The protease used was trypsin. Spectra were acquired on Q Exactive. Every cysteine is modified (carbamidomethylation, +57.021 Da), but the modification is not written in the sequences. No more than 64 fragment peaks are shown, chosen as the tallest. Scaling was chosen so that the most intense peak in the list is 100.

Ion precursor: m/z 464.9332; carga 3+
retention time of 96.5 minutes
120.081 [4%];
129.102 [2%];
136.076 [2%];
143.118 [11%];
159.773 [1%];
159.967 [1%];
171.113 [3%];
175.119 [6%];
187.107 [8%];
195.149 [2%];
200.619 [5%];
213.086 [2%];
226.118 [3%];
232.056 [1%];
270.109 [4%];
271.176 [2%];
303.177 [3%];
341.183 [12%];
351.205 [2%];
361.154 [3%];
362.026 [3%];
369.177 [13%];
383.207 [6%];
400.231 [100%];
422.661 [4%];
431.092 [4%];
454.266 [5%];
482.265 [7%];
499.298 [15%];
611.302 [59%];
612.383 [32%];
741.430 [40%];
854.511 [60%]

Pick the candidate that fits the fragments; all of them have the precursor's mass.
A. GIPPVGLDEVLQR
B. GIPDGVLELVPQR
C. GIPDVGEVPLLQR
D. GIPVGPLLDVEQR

GIPDGVLELVPQR (B). Ion matches (b and y): 3 for A, 9 for B, 5 for C and 3 for D.

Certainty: high, 99%
Fragment ions:
400.231  y_3
854.511  y_7
611.302  int. PDGVLE
741.430  y_6
612.383  y_5
499.298  y_4
369.177  int. PDGV
143.118  a_2
482.265  int. PDGVL
175.119  y_1
383.207  y_3-NH3
200.619  y_3²⁺
270.109  int. PDG
171.113  b_2
303.177  y_2
226.118  int. PQ
213.086  int. PD